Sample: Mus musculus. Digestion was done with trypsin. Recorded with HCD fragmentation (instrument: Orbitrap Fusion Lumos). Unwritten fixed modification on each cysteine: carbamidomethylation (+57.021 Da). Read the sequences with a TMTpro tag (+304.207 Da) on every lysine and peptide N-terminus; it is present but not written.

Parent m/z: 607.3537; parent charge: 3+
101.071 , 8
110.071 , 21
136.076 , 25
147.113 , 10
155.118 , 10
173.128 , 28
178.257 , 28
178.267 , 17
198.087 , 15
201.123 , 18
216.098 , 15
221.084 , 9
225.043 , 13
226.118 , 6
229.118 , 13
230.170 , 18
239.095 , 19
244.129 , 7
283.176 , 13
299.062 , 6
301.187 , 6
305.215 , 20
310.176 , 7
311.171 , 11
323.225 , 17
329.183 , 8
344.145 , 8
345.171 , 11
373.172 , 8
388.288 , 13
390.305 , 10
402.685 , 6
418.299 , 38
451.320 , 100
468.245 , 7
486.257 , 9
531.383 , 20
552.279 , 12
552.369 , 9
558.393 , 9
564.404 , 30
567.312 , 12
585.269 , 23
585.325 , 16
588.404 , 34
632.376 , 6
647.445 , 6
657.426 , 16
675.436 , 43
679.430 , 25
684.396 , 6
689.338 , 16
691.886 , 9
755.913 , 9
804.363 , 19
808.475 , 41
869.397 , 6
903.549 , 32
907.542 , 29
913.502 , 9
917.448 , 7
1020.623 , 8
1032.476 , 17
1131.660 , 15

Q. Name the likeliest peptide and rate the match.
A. LLYNVLM[+15.9949]SDK (probable, 95%)

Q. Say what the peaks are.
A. y1 +K (451.320), y5 (913.502), b1 +L (418.299), b2 +L (531.383), b4 +YN (808.475), b5 +V (907.542), b6 +L (1020.623), a1 (390.305), imm. Y (136.076), cleaved tag (305.215)